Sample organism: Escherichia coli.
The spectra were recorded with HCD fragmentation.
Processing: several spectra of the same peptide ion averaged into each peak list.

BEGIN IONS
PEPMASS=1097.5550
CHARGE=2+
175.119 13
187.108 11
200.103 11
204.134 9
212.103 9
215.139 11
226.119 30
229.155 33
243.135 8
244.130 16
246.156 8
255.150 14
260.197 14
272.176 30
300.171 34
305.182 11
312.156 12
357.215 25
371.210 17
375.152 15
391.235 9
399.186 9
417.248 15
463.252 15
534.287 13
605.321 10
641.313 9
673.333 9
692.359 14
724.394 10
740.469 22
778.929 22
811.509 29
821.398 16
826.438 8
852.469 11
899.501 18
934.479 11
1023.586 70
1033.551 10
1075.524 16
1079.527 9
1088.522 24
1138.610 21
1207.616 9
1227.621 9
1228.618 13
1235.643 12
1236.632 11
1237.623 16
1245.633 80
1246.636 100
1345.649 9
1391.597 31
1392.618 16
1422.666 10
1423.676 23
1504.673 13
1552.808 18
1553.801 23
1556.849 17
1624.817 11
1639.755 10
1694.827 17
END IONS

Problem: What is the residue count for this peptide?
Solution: 21 amino acid residues.

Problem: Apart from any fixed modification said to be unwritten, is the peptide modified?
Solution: Yes, namely oxidation on T6.

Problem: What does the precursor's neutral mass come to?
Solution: First m/z − 1.00728, then × 2: 2193.095 Da.

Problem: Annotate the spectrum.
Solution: 204.134 -> y2 +GK, 305.182 -> y3 +T, 463.252 -> y5 +SA, 534.287 -> y6 +A, 605.321 -> y7 +A, 692.359 -> y8 +S, 821.398 -> y9 +E, 934.479 -> y10 +I, 1033.551 -> y11 +V, 1245.633 -> y13 +PD, 300.171 -> b2 +WL, 371.210 -> b3 +A, 673.333 -> b6 +QGT(ox), 187.108 -> y2-NH3, 1227.621 -> y13-H2O, 1228.618 -> y13-NH3, 272.176 -> a2, 312.156 -> internal-PDV, 641.313 -> internal-PDVIES, 1246.636 -> y13 13C

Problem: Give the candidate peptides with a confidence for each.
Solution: WLAQGT(ox)IYPDVIESAASATGK
Probability correct: 0.99

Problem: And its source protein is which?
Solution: GMP synthase [glutamine-hydrolyzing] (guaA, P04079), residues 331 to 351.

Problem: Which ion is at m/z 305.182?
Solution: m/z 305.182: y3, the last 3 residues (TGK), charge 1+.

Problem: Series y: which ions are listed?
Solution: y2, y3, y5, y6, y7, y8, y9, y10, y11 and y13.